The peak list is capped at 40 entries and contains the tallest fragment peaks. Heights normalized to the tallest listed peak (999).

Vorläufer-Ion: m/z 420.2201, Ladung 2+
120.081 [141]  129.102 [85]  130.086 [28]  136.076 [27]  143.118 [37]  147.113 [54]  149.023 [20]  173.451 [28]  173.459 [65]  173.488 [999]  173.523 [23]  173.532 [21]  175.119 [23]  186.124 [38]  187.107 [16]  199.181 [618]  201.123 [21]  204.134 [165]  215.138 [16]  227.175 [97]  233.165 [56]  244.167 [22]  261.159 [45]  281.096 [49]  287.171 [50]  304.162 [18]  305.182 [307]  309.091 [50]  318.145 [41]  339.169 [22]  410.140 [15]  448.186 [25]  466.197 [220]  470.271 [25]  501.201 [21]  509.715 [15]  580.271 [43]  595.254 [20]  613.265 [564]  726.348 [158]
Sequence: LLFC[Carboxymethyl]TGK
Confidence: leaning, 75%
Other contenders: LIFC[Carboxymethyl]TGK - doubtful, 20%
The I/L forms fit the peaks equally well.
Precursor neutral mass: 838.426 Da
Matched peaks, taking the likeliest candidate: [(147.113, "y1"), (204.134, "y2"), (305.182, "y3"), (466.197, "y4"), (613.265, "y5"), (726.348, "y6"), (227.175, "b2"), (129.102, "y1-H2O"), (130.086, "y1-NH3"), (186.124, "y2-H2O"), (187.107, "y2-NH3"), (287.171, "y3-H2O"), (448.186, "y4-H2O"), (595.254, "y5-H2O"), (199.181, "a2"), (233.165, "LF-CO internal"), (261.159, "LF internal"), (281.096, "FC[Carboxymethyl]-CO internal"), (309.091, "FC[Carboxymethyl] internal"), (410.140, "FC[Carboxymethyl]T internal"), (120.081, "imm(F)")]

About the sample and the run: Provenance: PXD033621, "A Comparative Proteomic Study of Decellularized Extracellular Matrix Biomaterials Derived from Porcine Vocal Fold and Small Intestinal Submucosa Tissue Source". The sample was taken from Sus scrofa. Experimental condition: material: vocal fold; treatment: native (not decellularized). The protein sample was treated with trypsin for digestion. These spectra were measured on Orbitrap Fusion.